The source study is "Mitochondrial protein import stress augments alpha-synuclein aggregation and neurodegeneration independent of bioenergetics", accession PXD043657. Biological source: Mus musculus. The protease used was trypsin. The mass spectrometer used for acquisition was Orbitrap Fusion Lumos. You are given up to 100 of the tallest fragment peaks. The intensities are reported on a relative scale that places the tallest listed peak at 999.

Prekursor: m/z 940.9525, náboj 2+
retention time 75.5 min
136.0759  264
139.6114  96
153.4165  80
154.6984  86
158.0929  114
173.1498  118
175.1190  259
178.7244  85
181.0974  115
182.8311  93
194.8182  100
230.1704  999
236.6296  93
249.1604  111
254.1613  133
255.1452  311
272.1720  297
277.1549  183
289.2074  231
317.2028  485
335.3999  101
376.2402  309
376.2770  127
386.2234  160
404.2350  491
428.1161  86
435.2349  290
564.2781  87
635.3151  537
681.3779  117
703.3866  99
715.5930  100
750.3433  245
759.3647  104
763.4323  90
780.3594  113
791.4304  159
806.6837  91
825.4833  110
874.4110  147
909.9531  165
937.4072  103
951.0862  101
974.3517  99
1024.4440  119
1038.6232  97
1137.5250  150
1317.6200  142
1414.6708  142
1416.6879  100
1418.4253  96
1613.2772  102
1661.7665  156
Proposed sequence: (+229.16)-SSPPM(+15.99)LSADDAEYPR (0.99)
Formula: C77[13C]4H126N19[15N]O29S | Theoretical neutral mass: 1879.8825 Da | Precursor error: +4.2 ppm | Bond coverage: 8 of 14 | Organism: Mus musculus
What each peak is: 136.0759 imm. Y, 158.0929 y1-NH3, 175.1190 y1, 230.1704 tag ion, 254.1613 y2-H2O, 255.1452 y2-NH3, 272.1720 y2, 289.2074 a1, 317.2028 b1, 376.2402 a2, 386.2234 b2-H2O, 404.2350 b2, 435.2349 y3, 564.2781 y4, 635.3151 y5, 681.3779 b5-CH4SO, 750.3433 y6, 1317.6200 b11